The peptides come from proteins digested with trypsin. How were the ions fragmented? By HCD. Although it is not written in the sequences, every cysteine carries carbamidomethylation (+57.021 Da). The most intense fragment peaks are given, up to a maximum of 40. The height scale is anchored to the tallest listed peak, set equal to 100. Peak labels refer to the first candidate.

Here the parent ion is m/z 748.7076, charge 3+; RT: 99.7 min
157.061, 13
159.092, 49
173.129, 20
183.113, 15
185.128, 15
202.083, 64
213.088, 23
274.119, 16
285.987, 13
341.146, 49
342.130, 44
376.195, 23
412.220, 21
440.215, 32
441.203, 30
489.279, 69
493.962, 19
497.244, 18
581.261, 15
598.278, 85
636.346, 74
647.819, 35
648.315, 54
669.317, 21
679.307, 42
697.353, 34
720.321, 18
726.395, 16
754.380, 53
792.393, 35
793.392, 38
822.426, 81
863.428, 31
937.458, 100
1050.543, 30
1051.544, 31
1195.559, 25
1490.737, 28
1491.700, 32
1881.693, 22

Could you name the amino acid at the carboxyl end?
Arginine, written R.

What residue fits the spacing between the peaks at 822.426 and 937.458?
The two peaks differ by 115.032; this matches aspartate (D), residue mass 115.027.

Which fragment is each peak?
159.09 = imm W, 202.08 = b2, 213.09 = int PD, 341.15 = int PEN, 342.13 = int PDE, 376.20 = y3, 412.22 = b4, 440.22 = int PENV, 441.20 = int VPDE, 489.28 = y4, 636.35 = y5, 697.35 = y11^2, 754.38 = b7, 822.43 = y6, 937.46 = y7, 1050.54 = y8, 1051.54 = y8 13C, 1490.74 = y12

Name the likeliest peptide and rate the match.
SNLPENVPDEVIDWFLNSR 0.99